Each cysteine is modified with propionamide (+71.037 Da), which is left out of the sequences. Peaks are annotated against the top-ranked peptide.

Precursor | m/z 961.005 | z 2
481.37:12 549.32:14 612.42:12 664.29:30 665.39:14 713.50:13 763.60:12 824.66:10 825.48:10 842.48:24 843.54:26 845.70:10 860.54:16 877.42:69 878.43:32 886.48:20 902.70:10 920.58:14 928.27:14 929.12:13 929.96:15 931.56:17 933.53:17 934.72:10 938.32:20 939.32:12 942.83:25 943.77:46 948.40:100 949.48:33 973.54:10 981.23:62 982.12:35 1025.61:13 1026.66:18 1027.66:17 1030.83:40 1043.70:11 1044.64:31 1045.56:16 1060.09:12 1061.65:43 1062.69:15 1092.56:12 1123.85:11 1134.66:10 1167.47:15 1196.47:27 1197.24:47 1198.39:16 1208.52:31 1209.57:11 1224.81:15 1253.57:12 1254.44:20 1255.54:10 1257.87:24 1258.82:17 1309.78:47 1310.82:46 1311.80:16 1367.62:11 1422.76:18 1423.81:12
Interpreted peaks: y5 = 549.32 | y6 = 664.29 | y7 = 763.60 | y8 = 877.42 | y9 = 948.40 | y10 = 1061.65 | y11 = 1208.52 | y12 = 1309.78 | y13 = 1422.76 | b6 = 612.42 | b7 = 713.50 | b8 = 860.54 | b9 = 973.54 | b10 = 1044.64 | b12 = 1257.87 | b5-H2O = 481.37 | b8-H2O = 842.48 | b8-NH3 = 843.54 | b10-H2O = 1026.66 | y6 M+1 = 665.39 | y8 M+1 = 878.43 | y9 M+1 = 949.48 | b10 M+1 = 1045.56 | y10 M+1 = 1062.69 | y11 M+1 = 1209.57 | b12 M+1 = 1258.82 | y12 M+1 = 1310.82 | y13 M+1 = 1423.81
Shortlist: {"NVATLITFLANVDEASSR": "very strong"}
Calculated monoisotopic mass: 1919.9953 Da
Intensity explained: 53%
Order not shown by the fragments: N1-L5, E14-R18

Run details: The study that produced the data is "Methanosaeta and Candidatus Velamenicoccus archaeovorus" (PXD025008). Metaproteomics of a methanogenic limonene-degrading enrichment culture containing Methanosaeta and the Omnitrophica (OP3) epibiont Candidatus Velamenicoccus archaeovorus, to study its predatory metabolism. Two replicate cultures were split by differential centrifugation into three cell fractions (10kS cells, 100S aggregates, 100S cells), each separated by SDS-PAGE into 10 gel slices. Sample conditions: run type: fraction series; organism: Methanosaeta and Candidatus Velamenicoccus archaeovorus (enrichment culture); material: cells; medium: methanogenic medium with limonene as carbon source; fraction: gel slice 10. The peptides come from proteins digested with trypsin. Measured on LTQ Orbitrap Velos (CID). Fragment masses are of low resolution, good to about 0.5 m/z.